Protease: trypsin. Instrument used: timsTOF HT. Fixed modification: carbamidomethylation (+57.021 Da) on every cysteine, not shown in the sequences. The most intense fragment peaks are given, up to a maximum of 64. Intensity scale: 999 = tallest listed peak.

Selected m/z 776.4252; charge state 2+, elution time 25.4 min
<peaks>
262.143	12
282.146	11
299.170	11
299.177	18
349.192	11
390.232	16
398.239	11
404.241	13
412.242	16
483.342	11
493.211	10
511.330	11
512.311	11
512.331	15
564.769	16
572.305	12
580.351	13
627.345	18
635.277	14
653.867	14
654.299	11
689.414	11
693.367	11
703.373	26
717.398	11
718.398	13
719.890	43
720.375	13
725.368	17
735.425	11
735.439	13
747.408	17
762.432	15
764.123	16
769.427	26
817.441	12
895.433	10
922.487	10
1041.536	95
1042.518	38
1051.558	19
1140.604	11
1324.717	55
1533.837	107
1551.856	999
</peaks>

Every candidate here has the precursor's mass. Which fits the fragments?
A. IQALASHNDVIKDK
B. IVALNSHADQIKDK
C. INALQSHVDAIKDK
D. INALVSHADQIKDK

D fits best.

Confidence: 0.99
Annotated peaks:
ion	m/z
precursor	1551.856
y9	1041.536
y12	1324.717
y13++	719.890
b13++	703.373
y11++	627.345
y3	390.232
y12-H2O++	653.867
b6-H2O	580.351
b7-NH3	718.398
y2	262.143
y7	817.441
int NALV	398.239
y10	1140.604
b3	299.170
b3-NH3	282.146
b5	511.330
b7	735.425
b7-H2O	717.398